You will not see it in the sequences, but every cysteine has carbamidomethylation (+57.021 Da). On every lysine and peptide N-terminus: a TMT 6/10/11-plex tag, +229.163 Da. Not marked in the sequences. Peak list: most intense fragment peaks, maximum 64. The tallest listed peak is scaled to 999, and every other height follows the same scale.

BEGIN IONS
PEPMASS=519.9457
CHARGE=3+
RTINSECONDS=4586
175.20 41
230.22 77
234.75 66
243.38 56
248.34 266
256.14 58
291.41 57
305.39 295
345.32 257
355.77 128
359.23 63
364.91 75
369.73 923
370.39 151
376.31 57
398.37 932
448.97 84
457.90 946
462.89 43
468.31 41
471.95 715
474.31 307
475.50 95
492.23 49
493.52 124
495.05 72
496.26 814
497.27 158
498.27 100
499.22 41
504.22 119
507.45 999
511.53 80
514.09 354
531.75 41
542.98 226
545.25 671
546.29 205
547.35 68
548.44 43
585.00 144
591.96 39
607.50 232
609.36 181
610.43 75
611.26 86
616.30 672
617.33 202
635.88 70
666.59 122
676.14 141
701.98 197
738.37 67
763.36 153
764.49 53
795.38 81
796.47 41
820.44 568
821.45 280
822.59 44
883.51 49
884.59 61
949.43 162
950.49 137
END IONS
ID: EHLEGFAAEGLR
Probability correct: 0.99
Close rivals: nothing close
Molecular formula: C66[13C]4H109N18[15N]O21
Calculated monoisotopic mass: 1556.8150 Da
Precursor error: +0.2 ppm
Intensity explained: 72%
Cleavages seen: 11 of 11
Source protein: Phospholipid-transporting ATPase (PAPYR_5284, A0ABQ8UPZ3)
Position in protein: 684-695
Marked peaks: 507.45 -> b7(2+), 398.37 -> b5(2+), 369.73 -> b4(2+), 496.26 -> b2, 471.95 -> b6(2+), 616.30 -> y6, 545.25 -> y5, 820.44 -> y8, 514.09 -> p-18(3+), 474.31 -> y4, 305.39 -> b3(2+), 821.45 -> y8+i, 345.32 -> y3, 607.50 -> b9(2+), 542.98 -> b8(2+), 546.29 -> y5+i, 617.33 -> y6+i, 609.36 -> b3, 949.43 -> y9, 497.27 -> b2+i, 763.36 -> y7, 795.38 -> b5, 610.43 -> b3+i, 635.88 -> b10(2+), 738.37 -> b4, 359.23 -> b1, 764.49 -> y7+i, 175.20 -> y1, 531.75 -> y10(2+), 468.31 -> a2, 796.47 -> b5+i

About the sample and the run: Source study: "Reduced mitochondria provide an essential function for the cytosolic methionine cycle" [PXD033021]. Material from Paratrimastix pyriformis was analysed. Sample conditions: material: cells; tmt channels: differential centrifugation subcellular fractions (LOPIT). Protein digestion was performed with trypsin. Acquired on Orbitrap Fusion with CID. Low-resolution MS/MS; allow 0.5 m/z on fragment masses.